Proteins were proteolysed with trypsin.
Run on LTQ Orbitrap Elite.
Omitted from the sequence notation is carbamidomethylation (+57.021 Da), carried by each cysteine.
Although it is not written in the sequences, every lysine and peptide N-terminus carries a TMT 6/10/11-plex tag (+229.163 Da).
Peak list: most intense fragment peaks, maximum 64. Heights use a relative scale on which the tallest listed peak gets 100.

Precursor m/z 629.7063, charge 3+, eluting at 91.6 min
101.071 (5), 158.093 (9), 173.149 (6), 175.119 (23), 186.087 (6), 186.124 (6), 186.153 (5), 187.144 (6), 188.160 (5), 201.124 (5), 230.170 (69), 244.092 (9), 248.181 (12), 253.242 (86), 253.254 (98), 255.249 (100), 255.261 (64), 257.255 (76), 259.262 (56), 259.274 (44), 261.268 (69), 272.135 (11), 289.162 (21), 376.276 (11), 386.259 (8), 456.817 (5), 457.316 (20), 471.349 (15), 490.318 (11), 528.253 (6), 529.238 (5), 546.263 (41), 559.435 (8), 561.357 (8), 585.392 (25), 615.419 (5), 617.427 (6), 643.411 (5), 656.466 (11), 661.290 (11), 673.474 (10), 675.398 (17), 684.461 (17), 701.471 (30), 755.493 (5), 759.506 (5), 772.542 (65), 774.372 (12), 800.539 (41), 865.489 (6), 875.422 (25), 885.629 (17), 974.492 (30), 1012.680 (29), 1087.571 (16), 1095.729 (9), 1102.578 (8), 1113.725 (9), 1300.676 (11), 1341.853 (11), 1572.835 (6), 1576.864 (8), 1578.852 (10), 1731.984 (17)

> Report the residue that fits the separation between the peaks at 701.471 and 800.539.
The residue mass of valine (V) is 99.068, which matches the gap of 99.068.

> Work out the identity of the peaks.
230.17 -> tag ion, 772.54 -> a3, 546.26 -> y4, 800.54 -> b3, 701.47 -> b2, 974.49 -> y8, 875.42 -> y7, 175.12 -> y1, 289.16 -> y2, 457.32 -> b4(2+), 1087.57 -> y9, 774.37 -> y6, 1341.85 -> b8, 272.14 -> y2-17, 1300.68 -> y11, 661.29 -> y5, 673.47 -> a2, 1095.73 -> b6-18, 158.09 -> y1-17, 559.44 -> a1, 528.25 -> y4-18, 529.24 -> y4-17, 101.07 -> immonium Q

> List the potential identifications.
{"KNVIVTIDQENR": "99%"}

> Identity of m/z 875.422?
m/z: 875.422 | Ion: y7 | Description: the last 7 residues (TIDQENR), charge 1+

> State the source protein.
V-type H+-transporting ATPase subunit E (MGAL_10B062376, A0A8B6C2G0), residues 161 to 172; the same sequence is also encoded elsewhere (other genes: 1).

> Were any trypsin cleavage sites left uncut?
1 missed, following K1.

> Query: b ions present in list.
b2, b3, b4 and b8.